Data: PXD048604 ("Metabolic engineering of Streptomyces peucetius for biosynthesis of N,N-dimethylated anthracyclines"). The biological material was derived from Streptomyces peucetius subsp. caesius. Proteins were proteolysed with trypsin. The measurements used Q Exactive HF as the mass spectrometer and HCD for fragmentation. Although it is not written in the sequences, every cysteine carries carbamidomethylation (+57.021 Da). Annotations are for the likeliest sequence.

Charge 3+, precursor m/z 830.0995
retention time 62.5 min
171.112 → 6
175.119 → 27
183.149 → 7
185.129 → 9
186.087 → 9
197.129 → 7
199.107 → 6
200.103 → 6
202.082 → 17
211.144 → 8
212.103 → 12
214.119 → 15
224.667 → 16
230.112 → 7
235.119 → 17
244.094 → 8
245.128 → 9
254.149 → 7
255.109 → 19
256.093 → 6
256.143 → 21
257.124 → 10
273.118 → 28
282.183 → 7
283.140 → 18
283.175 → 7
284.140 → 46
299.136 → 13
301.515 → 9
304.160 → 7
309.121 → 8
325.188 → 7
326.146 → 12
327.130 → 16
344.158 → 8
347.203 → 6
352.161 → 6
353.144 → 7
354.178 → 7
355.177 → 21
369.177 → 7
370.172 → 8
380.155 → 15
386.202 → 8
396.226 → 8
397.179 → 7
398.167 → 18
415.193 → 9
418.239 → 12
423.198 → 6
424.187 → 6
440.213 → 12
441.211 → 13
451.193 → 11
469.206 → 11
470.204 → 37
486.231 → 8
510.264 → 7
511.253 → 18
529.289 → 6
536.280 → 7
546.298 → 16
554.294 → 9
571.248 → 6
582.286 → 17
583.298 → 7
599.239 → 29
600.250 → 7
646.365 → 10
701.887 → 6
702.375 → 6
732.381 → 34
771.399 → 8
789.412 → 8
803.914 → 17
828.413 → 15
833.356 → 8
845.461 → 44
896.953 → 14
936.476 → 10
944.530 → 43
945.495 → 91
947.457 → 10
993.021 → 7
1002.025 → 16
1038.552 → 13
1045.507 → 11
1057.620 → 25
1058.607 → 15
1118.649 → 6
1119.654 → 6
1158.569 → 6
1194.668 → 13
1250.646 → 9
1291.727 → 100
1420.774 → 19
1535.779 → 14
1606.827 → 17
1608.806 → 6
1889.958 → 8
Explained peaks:
175.12  y1 +R
347.20  y3 +AT
418.24  y4 +A
546.30  y5 +Q
732.38  y6 +W
845.46  y7 +L
944.53  y8 +V
1057.62  y9 +L
1194.67  y10 +H
1291.73  y11 +P
646.37  y11 2+
1420.77  y12 +E
1535.78  y13 +D
1606.83  y14 +A
803.91  y14 2+
896.95  y15 2+ +W
1889.96  y16 +P
945.50  y16 2+
1002.03  y17 2+ +L
214.12  b3 +AAA
415.19  b5 +NS
486.23  b6 +A
701.89  y12-H2O 2+
702.38  y12-NH3 2+
936.48  y16-H2O 2+
993.02  y17-H2O 2+
397.18  b5-H2O
398.17  b5-NH3
469.21  b6-NH3
582.29  b7-NH3
183.15  internal LP-CO
185.13  internal AL
186.09  internal AN
200.10  internal QA
202.08  internal NS
211.14  internal LP
235.12  internal PH
255.11  internal ANS-H2O
256.14  internal PW-CO
257.12  internal AAN
273.12  internal ANS
282.18  internal ALP
284.14  internal PW
344.16  internal AANS
355.18  internal PWA
386.20  internal NSAL
470.20  internal PWAD
Candidate: AAANSALPWADEPHLVLWQAATR, probability 99%
Mods: none; Elemental formula: C113H170N32O32; Monoisotopic mass: 2487.2659 Da; Precursor error: +4.3 ppm; Matched intensity: 64%; Backbone bonds with an ion: 18 of 22; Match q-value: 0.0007; Cleavage: one end was not made by the enzyme; Order not fixed by the main ion series: N4-S5, A21-T22